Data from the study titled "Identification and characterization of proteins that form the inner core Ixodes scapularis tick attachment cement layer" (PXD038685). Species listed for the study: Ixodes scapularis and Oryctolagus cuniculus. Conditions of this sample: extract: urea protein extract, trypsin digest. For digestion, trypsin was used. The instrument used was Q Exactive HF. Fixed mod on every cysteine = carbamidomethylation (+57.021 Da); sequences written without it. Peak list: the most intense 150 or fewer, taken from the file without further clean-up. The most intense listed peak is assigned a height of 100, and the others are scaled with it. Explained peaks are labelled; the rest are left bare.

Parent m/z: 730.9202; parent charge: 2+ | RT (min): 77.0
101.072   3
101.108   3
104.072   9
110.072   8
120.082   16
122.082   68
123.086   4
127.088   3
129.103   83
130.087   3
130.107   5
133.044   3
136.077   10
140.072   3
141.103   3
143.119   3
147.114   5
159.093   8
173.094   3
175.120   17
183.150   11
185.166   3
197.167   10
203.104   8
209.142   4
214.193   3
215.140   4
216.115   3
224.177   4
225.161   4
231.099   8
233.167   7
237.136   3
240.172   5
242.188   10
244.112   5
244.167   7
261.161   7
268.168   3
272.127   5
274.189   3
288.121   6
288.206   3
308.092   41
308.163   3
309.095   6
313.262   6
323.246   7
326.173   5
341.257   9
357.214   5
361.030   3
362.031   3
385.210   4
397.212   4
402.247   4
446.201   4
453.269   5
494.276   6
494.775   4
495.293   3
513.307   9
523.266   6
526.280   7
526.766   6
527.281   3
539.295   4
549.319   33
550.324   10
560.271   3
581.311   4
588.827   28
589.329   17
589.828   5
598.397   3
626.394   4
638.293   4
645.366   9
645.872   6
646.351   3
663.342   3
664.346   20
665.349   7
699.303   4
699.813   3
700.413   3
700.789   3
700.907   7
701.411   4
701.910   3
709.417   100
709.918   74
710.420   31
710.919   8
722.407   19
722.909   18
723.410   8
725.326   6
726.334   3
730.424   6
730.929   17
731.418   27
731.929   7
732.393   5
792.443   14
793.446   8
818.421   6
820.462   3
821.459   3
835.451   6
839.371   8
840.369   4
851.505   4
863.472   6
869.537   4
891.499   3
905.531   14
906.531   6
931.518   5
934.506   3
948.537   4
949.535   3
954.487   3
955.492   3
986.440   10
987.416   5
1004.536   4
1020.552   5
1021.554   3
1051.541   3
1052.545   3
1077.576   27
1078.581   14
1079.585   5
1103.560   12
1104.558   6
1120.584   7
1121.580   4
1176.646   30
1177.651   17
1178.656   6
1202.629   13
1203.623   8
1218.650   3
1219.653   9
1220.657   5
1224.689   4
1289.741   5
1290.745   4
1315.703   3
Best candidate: no peptide assigned
Measured neutral mass: 1459.826 Da